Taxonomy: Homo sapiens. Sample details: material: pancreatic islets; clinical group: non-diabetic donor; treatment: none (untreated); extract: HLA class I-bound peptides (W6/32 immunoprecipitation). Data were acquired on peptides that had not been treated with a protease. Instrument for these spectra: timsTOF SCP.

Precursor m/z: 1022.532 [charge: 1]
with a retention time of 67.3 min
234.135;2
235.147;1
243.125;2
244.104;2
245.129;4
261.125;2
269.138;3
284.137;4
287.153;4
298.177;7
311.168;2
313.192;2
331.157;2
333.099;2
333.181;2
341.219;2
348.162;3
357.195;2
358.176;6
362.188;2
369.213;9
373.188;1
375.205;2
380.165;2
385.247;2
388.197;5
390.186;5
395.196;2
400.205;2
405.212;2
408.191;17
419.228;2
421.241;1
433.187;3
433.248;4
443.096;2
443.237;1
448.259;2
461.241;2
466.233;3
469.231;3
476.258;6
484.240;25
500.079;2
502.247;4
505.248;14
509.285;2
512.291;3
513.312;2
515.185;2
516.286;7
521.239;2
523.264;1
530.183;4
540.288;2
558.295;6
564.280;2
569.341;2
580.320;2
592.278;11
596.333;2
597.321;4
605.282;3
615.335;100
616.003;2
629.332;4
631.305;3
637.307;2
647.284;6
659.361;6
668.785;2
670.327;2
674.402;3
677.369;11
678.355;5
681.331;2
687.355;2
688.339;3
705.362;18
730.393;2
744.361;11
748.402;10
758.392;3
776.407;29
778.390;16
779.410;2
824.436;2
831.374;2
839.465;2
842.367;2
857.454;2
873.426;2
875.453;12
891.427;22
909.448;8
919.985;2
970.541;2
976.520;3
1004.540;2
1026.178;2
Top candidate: FPYPSLADI (confidence 99%)
Elemental formula: C50H71N9O14; Theoretical neutral mass: 1021.5120 Da; Share of listed intensity explained: 60%; Taxon: Homo sapiens; Observed mass: 1021.525 Da
Annotation:
m/z 245.13: b2
m/z 261.13: int. PY
m/z 298.18: int. PSL
m/z 348.16: int. YPS
m/z 358.18: int. PYP
m/z 369.21: int. PSLA
m/z 408.19: b3
m/z 461.24: int. YPSL
m/z 484.24: int. PSLAD
m/z 505.25: b4
m/z 558.30: int. PYPSL
m/z 564.28: a5
m/z 592.28: b5
m/z 597.32: y6-H2O
m/z 615.34: y6
m/z 629.33: int. PYPSLA
m/z 677.37: a6
m/z 687.36: b6-H2O
m/z 705.36: b6
m/z 748.40: a7
m/z 758.39: b7-H2O
m/z 776.41: b7
m/z 875.45: y8
m/z 891.43: b8